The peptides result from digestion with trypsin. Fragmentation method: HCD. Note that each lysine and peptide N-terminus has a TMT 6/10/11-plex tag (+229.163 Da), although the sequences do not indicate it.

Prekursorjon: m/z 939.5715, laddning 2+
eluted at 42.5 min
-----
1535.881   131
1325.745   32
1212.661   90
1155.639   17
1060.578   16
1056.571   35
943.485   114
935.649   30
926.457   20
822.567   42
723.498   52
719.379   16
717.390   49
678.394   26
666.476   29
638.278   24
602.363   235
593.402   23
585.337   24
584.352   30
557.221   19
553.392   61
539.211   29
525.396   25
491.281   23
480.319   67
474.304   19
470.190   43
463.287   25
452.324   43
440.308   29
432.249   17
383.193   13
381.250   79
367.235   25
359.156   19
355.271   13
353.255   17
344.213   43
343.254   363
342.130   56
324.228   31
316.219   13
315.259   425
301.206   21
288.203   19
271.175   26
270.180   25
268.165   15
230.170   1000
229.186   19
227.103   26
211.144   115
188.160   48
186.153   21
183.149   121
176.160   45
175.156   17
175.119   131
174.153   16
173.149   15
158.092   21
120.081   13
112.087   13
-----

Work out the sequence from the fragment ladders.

Since the precursor at m/z 939.5715 has charge 2+, its neutral mass is 1877.128 Da.

y ladder, read from the C-terminal end, beginning with water plus a proton (19.018):
y1 175.119: +156.101 = R
y2 288.203: +113.084 = L/I
y4 474.304: +186.101 = possibly S + V
y5 602.363: +128.059 = Q
y6 717.390: +115.027 = D
y8 943.485: +226.095 = possibly E + P
y9 1056.571: +113.086 = L/I
y10 1155.639: +99.068 = V
y11 1212.661: +57.022 = G
y12 1325.745: +113.084 = L/I
y14 1535.881: +210.136 = possibly L/I + P
Mass difference, last y ion to MH+: 342.25 = L/I with the terminal +229.16

b ladder from the N-terminus, baseline proton = 1.007:
b1 343.254: +342.247 = L/I with the terminal +229.16
b2 440.308: +97.054 = P
b3 553.392: +113.084 = L/I
b4 666.476: +113.084 = L/I
b5 723.498: +57.022 = G
b6 822.567: +99.069 = V
b7 935.649: +113.082 = L/I

The steps fix LPLLGVL[226.095]DQ[186.101]LR, where a mass stands for residues that they leave open. L is written for L/I.

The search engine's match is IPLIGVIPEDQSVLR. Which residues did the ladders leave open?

226.095: PE, 226.095 by calculation
186.101: SV, 186.100 by calculation
The peptide's calculated mass is 1877.119 Da.

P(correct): 99%
Fragment matches: 112.087 = immonium R-NH3, 158.092 = y1-NH3, 175.119 = y1, 183.149 = internal PL-CO, 211.144 = internal PL, 227.103 = internal PE, 230.170 = cleaved tag, 270.180 = internal IGV, 271.175 = y2-NH3, 288.203 = y2, 315.259 = a1, 324.228 = internal PLI, 342.130 = internal PED, 343.254 = b1, 367.235 = internal GVIP, 381.250 = internal PLIG, 440.308 = b2, 470.190 = internal PEDQ, 474.304 = y4, 480.319 = internal PLIGV, 525.396 = a3, 553.392 = b3, 557.221 = internal PEDQS, 584.352 = y5-H2O, 585.337 = y5-NH3, 593.402 = internal PLIGVI, 602.363 = y5, 666.476 = b4, 717.390 = y6, 723.498 = b5, 822.567 = b6, 926.457 = y8-NH3, 935.649 = b7, 943.485 = y8, 1056.571 = y9, 1155.639 = y10, 1212.661 = y11, 1325.745 = y12, 1535.881 = y14